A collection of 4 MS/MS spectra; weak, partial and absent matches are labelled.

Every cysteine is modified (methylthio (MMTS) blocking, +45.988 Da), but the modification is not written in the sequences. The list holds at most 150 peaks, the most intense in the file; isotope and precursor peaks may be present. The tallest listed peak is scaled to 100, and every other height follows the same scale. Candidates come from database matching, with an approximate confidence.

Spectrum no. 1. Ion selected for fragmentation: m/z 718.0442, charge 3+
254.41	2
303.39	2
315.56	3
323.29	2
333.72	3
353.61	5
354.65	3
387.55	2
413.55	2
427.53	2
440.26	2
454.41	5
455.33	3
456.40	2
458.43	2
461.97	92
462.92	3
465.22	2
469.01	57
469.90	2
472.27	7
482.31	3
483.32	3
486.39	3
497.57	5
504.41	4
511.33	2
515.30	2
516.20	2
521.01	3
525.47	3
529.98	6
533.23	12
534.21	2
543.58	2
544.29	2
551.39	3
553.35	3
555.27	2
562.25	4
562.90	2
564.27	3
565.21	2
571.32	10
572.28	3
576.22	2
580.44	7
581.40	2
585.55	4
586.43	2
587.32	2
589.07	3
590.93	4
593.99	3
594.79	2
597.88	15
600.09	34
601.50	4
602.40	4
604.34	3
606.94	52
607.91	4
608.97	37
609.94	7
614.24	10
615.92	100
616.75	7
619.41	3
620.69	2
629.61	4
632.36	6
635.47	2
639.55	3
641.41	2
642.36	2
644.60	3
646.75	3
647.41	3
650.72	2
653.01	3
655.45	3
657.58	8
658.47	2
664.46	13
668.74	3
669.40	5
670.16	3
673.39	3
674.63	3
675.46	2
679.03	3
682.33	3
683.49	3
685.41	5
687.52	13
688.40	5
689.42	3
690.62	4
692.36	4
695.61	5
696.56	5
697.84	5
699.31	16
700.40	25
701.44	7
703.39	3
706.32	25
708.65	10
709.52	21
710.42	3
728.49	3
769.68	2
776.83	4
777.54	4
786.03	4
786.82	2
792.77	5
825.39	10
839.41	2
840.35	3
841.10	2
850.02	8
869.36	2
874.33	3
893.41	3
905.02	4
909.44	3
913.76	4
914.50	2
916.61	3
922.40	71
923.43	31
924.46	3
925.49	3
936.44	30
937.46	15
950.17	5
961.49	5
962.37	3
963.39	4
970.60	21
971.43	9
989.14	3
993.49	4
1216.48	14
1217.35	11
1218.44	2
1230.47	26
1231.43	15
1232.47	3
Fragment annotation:
y(6) 600.09
y(8) +PQ 825.39
y(9) +P 922.40
y(9)++ 461.97
y(10) +A 993.49
b(6) 576.22
b(10) 874.33
b(14) 1230.47
b(14)++ 615.92
b(15)++ +P 664.46
b(13)-H2O++ 571.32
b(14)-H2O++ 606.94
y(9) iso1 923.43
b(14) iso1 1231.43
Best candidate: RPGPPASGPGPSTAPPQPTVAGR
Match confidence: confident
PTMs: none
Intensity explained: 38%
Backbone bonds with an ion: 6 of 22
Protein match: Aubergine-like protein (BEMITA_LOCUS6765, A0A7S5HGM6)

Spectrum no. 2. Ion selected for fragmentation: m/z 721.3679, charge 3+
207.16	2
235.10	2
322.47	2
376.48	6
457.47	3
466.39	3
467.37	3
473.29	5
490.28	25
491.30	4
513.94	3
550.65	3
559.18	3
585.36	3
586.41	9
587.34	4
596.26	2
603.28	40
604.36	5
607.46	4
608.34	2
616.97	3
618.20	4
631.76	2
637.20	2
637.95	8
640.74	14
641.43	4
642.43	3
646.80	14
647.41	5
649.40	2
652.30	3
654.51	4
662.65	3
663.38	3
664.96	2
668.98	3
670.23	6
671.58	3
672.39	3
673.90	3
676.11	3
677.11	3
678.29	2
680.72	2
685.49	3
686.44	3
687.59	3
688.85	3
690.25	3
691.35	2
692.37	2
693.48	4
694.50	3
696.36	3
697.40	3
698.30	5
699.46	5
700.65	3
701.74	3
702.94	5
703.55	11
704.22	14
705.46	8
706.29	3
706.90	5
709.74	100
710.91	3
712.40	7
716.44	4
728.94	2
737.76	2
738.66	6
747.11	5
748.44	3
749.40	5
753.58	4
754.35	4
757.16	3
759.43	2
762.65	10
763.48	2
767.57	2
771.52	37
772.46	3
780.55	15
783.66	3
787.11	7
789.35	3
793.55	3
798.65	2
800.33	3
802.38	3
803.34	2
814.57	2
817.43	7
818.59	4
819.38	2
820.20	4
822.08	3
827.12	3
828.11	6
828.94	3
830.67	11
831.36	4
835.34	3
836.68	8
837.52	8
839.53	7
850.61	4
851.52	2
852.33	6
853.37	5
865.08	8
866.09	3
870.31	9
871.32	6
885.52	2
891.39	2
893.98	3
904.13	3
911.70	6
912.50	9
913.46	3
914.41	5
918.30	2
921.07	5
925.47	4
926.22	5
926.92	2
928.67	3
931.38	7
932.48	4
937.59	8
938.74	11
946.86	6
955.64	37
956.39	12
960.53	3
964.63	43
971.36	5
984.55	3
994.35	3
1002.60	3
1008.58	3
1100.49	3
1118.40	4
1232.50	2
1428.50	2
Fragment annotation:
y(4) 490.28
y(5) +L 603.28
y(6) +L 716.44
y(7) +T 817.43
y(11)++ 646.80
y(17)++ 964.63
b(2) +SF 235.10
b(6) 670.23
b(8) +TV 870.31
b(9) +T 971.36
b(14)++ 780.55
b(17)++ +LNS 937.59
y(5)-NH3 586.41
y(11)-H2O++ 637.95
y(15)-H2O++ 830.67
y(17)-H2O++ 955.64
b(7) or b(14)-H2O++ 771.52
y(4) iso1 491.30
y(5)-NH3 iso1 587.34
y(5) iso1 604.36
y(7) iso1 818.59
b(8) iso1 871.32
Best candidate: SFSYGQTVTFLNTLLNSNR
Match confidence: confident
PTMs: none
Intensity explained: 33%
Backbone bonds with an ion: 9 of 18
Protein match: Peptidase M1 leukotriene A4 hydrolase/aminopeptidase C-terminal domain-containing protein (BEMITA_LOCUS12838, A0A9P0F6X2)

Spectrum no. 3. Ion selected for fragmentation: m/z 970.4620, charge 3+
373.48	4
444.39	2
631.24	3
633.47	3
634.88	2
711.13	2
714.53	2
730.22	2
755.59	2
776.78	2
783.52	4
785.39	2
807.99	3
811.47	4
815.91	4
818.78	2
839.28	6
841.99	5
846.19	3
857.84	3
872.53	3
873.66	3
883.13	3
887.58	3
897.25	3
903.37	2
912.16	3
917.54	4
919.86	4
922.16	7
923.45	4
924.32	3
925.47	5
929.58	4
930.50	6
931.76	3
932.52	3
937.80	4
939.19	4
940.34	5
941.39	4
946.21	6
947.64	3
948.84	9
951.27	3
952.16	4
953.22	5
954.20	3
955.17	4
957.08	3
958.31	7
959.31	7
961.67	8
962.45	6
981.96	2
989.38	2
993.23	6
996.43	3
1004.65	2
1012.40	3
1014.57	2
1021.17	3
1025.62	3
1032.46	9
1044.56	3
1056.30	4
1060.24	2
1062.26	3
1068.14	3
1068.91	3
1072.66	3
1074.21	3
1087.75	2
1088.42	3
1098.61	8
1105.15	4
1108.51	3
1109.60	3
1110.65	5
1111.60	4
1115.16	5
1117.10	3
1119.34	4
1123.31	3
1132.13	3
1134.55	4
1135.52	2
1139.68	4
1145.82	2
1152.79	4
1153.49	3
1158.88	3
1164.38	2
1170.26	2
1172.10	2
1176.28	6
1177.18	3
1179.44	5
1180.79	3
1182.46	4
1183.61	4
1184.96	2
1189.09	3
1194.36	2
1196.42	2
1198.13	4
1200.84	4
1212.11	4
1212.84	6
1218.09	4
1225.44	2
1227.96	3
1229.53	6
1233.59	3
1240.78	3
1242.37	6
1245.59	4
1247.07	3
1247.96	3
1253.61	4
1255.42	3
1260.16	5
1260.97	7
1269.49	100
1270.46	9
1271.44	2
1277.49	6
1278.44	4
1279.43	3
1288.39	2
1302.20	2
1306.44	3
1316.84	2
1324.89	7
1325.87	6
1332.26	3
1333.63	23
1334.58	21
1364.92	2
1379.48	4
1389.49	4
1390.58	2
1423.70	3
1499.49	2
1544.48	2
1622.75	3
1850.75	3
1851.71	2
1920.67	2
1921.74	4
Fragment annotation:
y(9) 989.38
y(19)++ 1032.46
b(16) 1622.75
b(25)++ 1269.49
b(26)++ +E 1333.63
Best candidate: SGMLAAESVFNAVTDENLASETEGIEPK
Match confidence: tentative

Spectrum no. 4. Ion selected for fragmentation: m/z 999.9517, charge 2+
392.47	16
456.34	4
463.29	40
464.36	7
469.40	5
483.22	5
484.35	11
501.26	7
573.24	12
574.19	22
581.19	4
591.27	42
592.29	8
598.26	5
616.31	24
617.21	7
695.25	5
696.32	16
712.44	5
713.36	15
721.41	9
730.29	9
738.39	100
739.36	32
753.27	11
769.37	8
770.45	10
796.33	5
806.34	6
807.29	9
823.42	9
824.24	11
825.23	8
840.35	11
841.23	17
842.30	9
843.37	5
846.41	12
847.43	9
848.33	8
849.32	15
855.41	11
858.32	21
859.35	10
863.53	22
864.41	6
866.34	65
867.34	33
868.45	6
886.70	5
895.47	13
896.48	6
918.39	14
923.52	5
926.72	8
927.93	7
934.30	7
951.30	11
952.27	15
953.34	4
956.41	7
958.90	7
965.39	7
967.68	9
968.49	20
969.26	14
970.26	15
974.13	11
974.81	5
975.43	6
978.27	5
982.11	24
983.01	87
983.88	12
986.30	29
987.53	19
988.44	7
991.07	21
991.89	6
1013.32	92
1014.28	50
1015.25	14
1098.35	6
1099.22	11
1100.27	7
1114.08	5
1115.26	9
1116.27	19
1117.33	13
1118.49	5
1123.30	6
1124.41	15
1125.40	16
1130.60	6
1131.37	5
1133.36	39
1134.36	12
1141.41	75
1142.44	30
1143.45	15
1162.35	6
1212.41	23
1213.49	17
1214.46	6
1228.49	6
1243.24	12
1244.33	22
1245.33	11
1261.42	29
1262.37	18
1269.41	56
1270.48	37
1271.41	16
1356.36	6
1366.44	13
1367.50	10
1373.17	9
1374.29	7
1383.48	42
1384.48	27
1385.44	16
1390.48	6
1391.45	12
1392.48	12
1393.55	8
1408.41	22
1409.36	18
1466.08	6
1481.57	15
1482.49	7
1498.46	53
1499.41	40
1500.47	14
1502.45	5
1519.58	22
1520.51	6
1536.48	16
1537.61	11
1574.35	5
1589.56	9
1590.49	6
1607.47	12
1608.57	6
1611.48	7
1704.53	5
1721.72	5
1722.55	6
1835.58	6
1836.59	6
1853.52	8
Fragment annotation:
y(4) 463.29
y(5) +Q 591.27
y(6) +F 738.39
y(7) +Q 866.34
y(8) +F 1013.32
y(9) +Q 1141.41
y(10) +A 1212.41
y(11) +G 1269.41
y(12) +N 1383.48
y(13) +D 1498.46
y(14)++ +L 806.34
y(15)++ +N 863.53
y(17)++ +GE 956.41
b(5) 501.26
b(6) +D 616.31
b(7) +N 730.29
b(9) +GA 858.32
b(10) +Q 986.30
b(11) +F 1133.36
b(12) +Q 1261.42
b(13) +F 1408.41
b(14) +Q 1536.48
b(15) +A 1607.47
b(16) +N 1721.72
y(5)-H2O 573.24
y(5)-NH3 574.19
y(7)-NH3 849.32
y(9)-NH3 1124.41
y(13)-NH3 1481.57
b(5)-H2O 483.22
b(6)-H2O 598.26
b(9)-H2O 840.35
b(9)-NH3 841.23
b(11)-H2O 1115.26
b(11)-NH3 1116.27
b(12)-NH3 1244.33
b(13)-H2O 1390.48
b(13)-NH3 1391.45
b(14)-NH3 1519.58
b(15)-H2O 1589.56
b(16)-NH3 1704.53
b(17)-NH3 1835.58
precursor-H2O++ 991.07
y(4) iso1 464.36
y(5) iso1 592.29
b(6) iso1 617.21
y(6) iso1 739.36
b(9)-NH3 iso1 842.30
b(9) iso1 859.35
y(7) iso1 867.34
y(8) iso1 1014.28
b(11)-NH3 iso1 1117.33
b(11) iso1 1134.36
y(9) iso1 1142.44
y(10) iso1 1213.49
b(12)-NH3 iso1 1245.33
b(12) iso1 1262.37
y(11) iso1 1270.48
y(12) iso1 1384.48
b(13)-NH3 iso1 1392.48
b(13) iso1 1409.36
y(13)-NH3 iso1 1482.49
y(13) iso1 1499.41
b(14)-NH3 iso1 1520.51
b(14) iso1 1537.61
b(15) iso1 1608.57
b(16) iso1 1722.55
Best candidate: SGENLDNGAQFQFQANMK
Match confidence: confident
PTMs: none
Intensity explained: 65%
Backbone bonds with an ion: 15 of 17

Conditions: Sample origin: Bemisia tabaci. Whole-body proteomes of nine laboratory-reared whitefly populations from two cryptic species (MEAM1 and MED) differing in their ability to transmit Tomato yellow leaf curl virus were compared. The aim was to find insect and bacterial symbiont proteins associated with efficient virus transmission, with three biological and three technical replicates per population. Recorded for this sample: material: whole adult insects; medium: cotton seedlings. The digesting enzyme was trypsin. Source instrument: LTQ Orbitrap Velos. Fragment tolerance: 0.5 m/z.